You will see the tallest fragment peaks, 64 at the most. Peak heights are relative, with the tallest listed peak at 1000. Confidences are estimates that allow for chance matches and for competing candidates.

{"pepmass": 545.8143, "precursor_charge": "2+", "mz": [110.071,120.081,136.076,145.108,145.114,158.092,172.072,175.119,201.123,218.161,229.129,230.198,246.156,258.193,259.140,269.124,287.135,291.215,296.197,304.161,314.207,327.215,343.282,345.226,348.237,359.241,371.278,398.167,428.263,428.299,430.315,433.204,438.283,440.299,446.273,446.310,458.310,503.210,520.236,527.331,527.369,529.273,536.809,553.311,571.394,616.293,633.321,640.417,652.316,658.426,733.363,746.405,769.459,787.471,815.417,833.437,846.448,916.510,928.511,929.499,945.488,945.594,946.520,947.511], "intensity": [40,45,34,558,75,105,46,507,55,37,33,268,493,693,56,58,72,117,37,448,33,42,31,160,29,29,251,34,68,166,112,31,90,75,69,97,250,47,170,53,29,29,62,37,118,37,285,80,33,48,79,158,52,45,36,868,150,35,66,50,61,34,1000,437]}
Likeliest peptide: [iTRAQ4plex]-LSILSEER (99%)
Modified residues: an iTRAQ 4-plex tag on the N-terminus
Molecular formula: C44[13C]3H83N12[15N]O16
Calculated mass: 1089.6152 Da
Error: -1.0 ppm
Intensity explained: 58%
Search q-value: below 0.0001
Source protein: Spectrin alpha chain, non-erythrocytic 1 (Sptan1, P16546)
Position in protein: 442-449
Organism: Mus musculus
Interpreted peaks: y1 +R = 175.119; y2 +E = 304.161; y3 +E = 433.204; y4 +S = 520.236; y5 +L = 633.321; y6 +I = 746.405; y7 +S = 833.437; b1 +[iTRAQ4plex]-L = 258.193; b2 +S = 345.226; b3 +I = 458.310; b4 +L = 571.394; b5 +S = 658.426; b6 +E = 787.471; b7 +E = 916.510; y1-NH3 = 158.092; y2-NH3 = 287.135; y4-NH3 = 503.210; y5-NH3 = 616.293; b2-H2O = 327.215; b3-H2O = 440.299; b5-H2O = 640.417; b6-H2O = 769.459; a1 = 230.198; a3 = 430.315; precursor-H2O^2 = 536.809; SI internal = 201.123; SIL-H2O internal = 296.197; SIL internal = 314.207; whole tag = 145.108

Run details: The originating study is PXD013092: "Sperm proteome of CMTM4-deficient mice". The sample derives from Mus musculus. Conditions of this sample: material: sperm; itraq mix: Cmtm4 knockout and wild type. Proteolytic enzyme: trypsin. Note that the instrument was Q Exactive.